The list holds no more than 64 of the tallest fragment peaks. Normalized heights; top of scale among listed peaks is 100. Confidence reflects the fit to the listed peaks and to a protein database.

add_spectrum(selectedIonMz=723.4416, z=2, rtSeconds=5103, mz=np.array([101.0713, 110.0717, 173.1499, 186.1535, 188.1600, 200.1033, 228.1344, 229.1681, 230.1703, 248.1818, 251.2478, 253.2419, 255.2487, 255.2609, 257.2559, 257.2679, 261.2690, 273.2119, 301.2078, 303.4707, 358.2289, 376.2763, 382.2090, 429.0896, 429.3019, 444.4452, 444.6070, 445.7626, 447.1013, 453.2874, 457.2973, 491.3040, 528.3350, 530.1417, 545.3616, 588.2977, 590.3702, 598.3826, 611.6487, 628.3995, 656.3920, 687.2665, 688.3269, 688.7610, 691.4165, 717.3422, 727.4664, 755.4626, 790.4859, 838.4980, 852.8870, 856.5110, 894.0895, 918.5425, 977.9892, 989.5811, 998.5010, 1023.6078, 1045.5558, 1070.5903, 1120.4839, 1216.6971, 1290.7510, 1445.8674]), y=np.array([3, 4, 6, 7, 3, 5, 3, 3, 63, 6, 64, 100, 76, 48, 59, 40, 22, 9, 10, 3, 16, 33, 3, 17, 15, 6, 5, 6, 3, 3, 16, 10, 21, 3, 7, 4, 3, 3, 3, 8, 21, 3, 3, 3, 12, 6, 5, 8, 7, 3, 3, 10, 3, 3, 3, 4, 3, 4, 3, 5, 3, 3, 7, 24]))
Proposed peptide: (+229.16)-AGVAQVTVDK(+229.16)
Probability: 0.99
Modifications: a TMT 6/10/11-plex tag on the N-terminus and a TMT 6/10/11-plex tag on K10
Chemical formula: C58[13C]8H114N14[15N]2O19
Explained intensity: 35%
Backbone bonds with an ion: 9 of 9
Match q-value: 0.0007
Neutral mass: 1444.869 Da
Order taken from the database: none
Annotation: 101.0713 (imm(Q)); 228.1344 (internal GVA); 230.1703 (tag ion); 273.2119 (a1+); 301.2078 (b1+); 358.2289 (b2+); 376.2763 (y1+); 429.3019 (a3+); 457.2973 (b3+); 491.3040 (y2+); 528.3350 (b4+); 590.3702 (y3+); 628.3995 (a5+); 656.3920 (b5+); 691.4165 (y4+); 727.4664 (a6+); 755.4626 (b6+); 790.4859 (y5+); 838.4980 (b7-H2O+); 856.5110 (b7+); 918.5425 (y6+); 989.5811 (y7+); 1445.8674 (precursor+)

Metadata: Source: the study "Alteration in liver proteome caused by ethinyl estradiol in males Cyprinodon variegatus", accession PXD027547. In terms of species, the sample is from Cyprinodon variegatus. Conditions of this sample: run type: fraction series; material: liver; sex: male; TMT mix: 5 ethinyl estradiol 100 ng/L pools and 5 solvent control (DMSO) pools; time: 7 days exposure. Digestion of the proteins employed trypsin. The measurements were made on LTQ Orbitrap Elite.